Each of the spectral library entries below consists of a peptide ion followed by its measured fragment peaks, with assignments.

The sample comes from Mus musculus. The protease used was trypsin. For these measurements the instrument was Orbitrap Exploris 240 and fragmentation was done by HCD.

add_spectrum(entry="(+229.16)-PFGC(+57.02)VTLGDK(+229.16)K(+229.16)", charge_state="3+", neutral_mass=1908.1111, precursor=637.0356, peak_mz=[110.070,120.079,133.041,136.074,155.124,173.147,175.116,176.157,188.157,230.166,248.176,288.198,317.197,367.265,376.270,402.286,430.279,446.290,473.321,474.285,489.353,494.273,531.305,560.353,575.399,578.407,579.405,615.707,641.338,642.344,663.340,671.384,691.333,718.410,733.522,742.411,743.420,747.445,762.404,790.396,840.468,842.457,843.462,843.990,844.491,856.500,867.478,875.988,876.487,891.444,905.567,956.546,984.543,985.543,1018.648,1043.574,1097.593,1114.610,1117.618,1119.701,1176.573,1525.812,1592.846,1600.849], ab=[0.203,0.230,0.054,0.079,0.045,0.067,0.180,0.067,0.081,1.000,0.133,0.132,0.147,0.185,0.312,0.049,0.105,0.082,0.055,0.074,0.047,0.111,0.069,0.043,0.086,0.044,0.072,0.077,0.108,0.110,0.067,0.049,0.134,0.119,0.131,0.073,0.109,0.053,0.061,0.069,0.154,0.110,0.250,0.051,0.080,0.050,0.056,0.313,0.380,0.102,0.160,0.061,0.050,0.134,0.086,0.053,0.044,0.181,0.127,0.120,0.157,0.044,0.096,0.094], ion=["","immonium F","immonium C(cam)","","","","","","","cleaved tag","","","","y2 2+","y1","","","a2","","b2","","","b3","y6 2+","","","","","","","a4","","b4","y9 2+","y2","","","","a5","b5","","","","","","","","","","b6","y4","","","","y5","","","","","y6","b9","","",""])
Confidence in the match: very strong

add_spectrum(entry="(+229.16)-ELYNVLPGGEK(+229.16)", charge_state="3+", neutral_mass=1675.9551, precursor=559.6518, peak_mz=[136.074,155.079,212.100,230.166,278.109,331.212,341.140,358.705,376.270,424.732,444.295,472.290,505.311,562.331,601.341,607.355,618.348,619.352,634.345,635.350,698.392,704.370,715.399,716.402,721.396,748.387,749.390,804.470,820.463,848.457,961.539], ab=[0.107,0.055,0.021,0.113,0.015,0.019,0.014,0.133,0.103,0.010,0.032,0.234,0.033,0.138,0.013,0.047,0.016,0.423,0.011,0.352,0.014,0.023,0.024,0.623,0.122,0.035,1.000,0.011,0.125,0.242,0.019], ion=["immonium Y","int. PG","int. PGG","cleaved tag","int. YN","a1","int. PGGE","y5 2+","y1","","a2","b2","y2","y3","y4-H2O","a3","","y4","","b3","y5-H2O","","","y5","a4","","b4","","a5","b5","b6"])
Confidence in the match: very strong

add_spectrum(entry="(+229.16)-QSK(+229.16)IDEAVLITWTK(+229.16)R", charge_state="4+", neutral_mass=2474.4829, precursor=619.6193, peak_mz=[136.074,159.089,175.116,230.166,330.229,358.223,387.759,401.757,410.251,444.301,458.298,504.328,515.343,515.811,566.334,573.383,573.856,580.331,601.852,608.612,608.863,615.117,615.368,615.849,616.390,623.388,633.416,651.386,658.906,665.382,706.749,714.421,721.923,723.426,749.436,758.773,759.447,767.442,767.774,773.115,773.448,778.463,780.938,802.464,819.491,837.478,860.503,872.492,873.487,876.499,903.510,920.536,972.542,1016.594,1033.618,1072.096,1072.595,1075.103,1080.106,1084.113,1146.701,1245.767,1288.721,1560.868], ab=[0.079,0.119,0.275,0.461,0.076,0.140,0.070,0.115,0.051,0.076,0.077,0.057,0.079,0.569,0.067,0.063,0.085,0.451,0.109,0.105,0.178,0.083,0.137,0.813,0.153,0.059,0.055,0.164,0.122,0.769,0.122,0.051,0.479,0.284,0.074,0.059,0.088,0.105,0.165,0.388,1.000,0.078,0.108,0.133,0.120,0.052,0.061,0.055,0.106,0.081,0.215,0.281,0.049,0.083,0.189,0.052,0.088,0.059,0.127,0.160,0.149,0.063,0.058,0.056], ion=["","immonium W","y1","cleaved tag","a1","b1","","b3 2+","y4 2+","","b4 2+","","y2-NH3","b5 2+","","","y7 2+","b6 2+","","","","p-H2O 4+","p-H2O 4+ isotope","b7 2+","y3-NH3","y8 2+","y3","","y9 2+","b8 2+","y14 3+","y10-H2O 2+","b9 2+","y10 2+","","","","","","","","b10 2+","y11 2+","y4-NH3","y4","y12 2+","","","","","y5-NH3","y5","b13 2+","y6-NH3","y6","","","","","","y7","y8","","y11"])
Confidence in the match: very strong

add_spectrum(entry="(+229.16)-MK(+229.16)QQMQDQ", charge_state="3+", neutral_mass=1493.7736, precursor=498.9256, peak_mz=[110.070,120.079,133.059,147.074,167.079,181.058,185.053,199.068,202.079,226.079,227.063,230.166,233.162,244.089,245.073,262.099,333.211,345.735,359.732,361.205,368.246,372.146,376.270,409.764,423.259,423.761,432.274,465.279,473.291,473.792,479.276,487.289,487.789,492.284,522.285,530.798,539.309,544.793,553.308,561.822,603.340,617.337,666.336,674.849,688.392,691.398,692.398,705.419,708.425,709.423,788.456,791.461,792.459,816.449,817.448,819.456,820.454,846.514,948.486,950.495,968.519,974.571,1191.569,1194.573], ab=[0.062,0.145,0.089,0.351,0.029,0.059,0.166,0.050,0.037,0.056,0.126,0.226,0.031,0.088,0.120,0.182,0.040,0.098,0.363,0.066,0.082,0.031,0.043,0.262,0.034,0.660,0.341,0.029,0.049,0.745,0.058,0.056,1.000,0.043,0.035,0.068,0.214,0.030,0.182,0.117,0.088,0.068,0.050,0.104,0.039,0.028,0.033,0.029,0.032,0.034,0.033,0.028,0.032,0.039,0.062,0.050,0.059,0.049,0.031,0.027,0.036,0.044,0.037,0.029], ion=["","","","y1","","","","","","","","cleaved tag","","y2-H2O","y2-NH3","y2","a1","","b2 2+","b1","","y3-H2O","","","","b3 2+","","","","","b4-NH3 2+","","b4 2+","","","","","b5-NH3 2+","b5 2+","","","b6 2+","b7-NH3 2+","b7 2+","","","","","","","","","","","","","","b3","","","","b4","",""])
Confidence in the match: very strong

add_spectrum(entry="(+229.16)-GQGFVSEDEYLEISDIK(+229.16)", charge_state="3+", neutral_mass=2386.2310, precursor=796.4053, peak_mz=[110.070,119.047,120.079,136.074,173.147,197.126,199.068,201.120,215.136,217.078,228.104,230.166,243.130,245.073,248.176,249.156,277.150,287.187,315.173,332.104,346.120,356.103,362.128,376.270,394.213,406.191,408.134,415.243,443.133,461.143,472.263,473.158,489.352,519.163,591.336,604.378,619.330,627.327,627.661,673.397,690.399,691.407,718.396,775.420,779.423,787.415,804.487,805.426,818.427,906.473,915.520,916.457,933.531,934.466,1046.616,1049.493,1150.538,1178.531,1313.602,1314.603,1341.587,1583.733,1584.711,1603.770], ab=[0.076,0.057,0.120,0.792,0.037,0.047,0.055,0.036,0.112,0.187,0.146,0.406,0.129,0.098,0.052,0.175,0.107,0.046,0.039,0.064,0.036,0.046,0.054,0.734,0.049,0.072,0.037,0.102,0.059,0.056,0.199,0.045,0.756,0.040,0.261,0.361,0.735,0.047,0.085,0.056,0.128,1.000,0.787,0.074,0.039,0.123,0.338,0.272,0.055,0.073,0.056,0.066,0.188,0.406,0.087,0.363,0.097,0.616,0.061,0.065,0.125,0.042,0.053,0.038], ion=["","","immonium F","immonium Y","","","int. SE-H2O","int. IS","int. LE-CO","int. SE","","cleaved tag","int. LE","int. ED","","int. YL-CO","int. YL","b1","","int. SED","","","","y1","","int. EYL","int. DEY","b2","","int. SEDE","b3","","y2","","a4","y3","b4","","","y4-H2O","a5","y4","b5","","","b6-H2O","y5","b6","","a7","y6-H2O","b7-H2O","y6","b7","y7","b8","a9","b9","a10","a10 isotope","b10","","",""])
Confidence in the match: very strong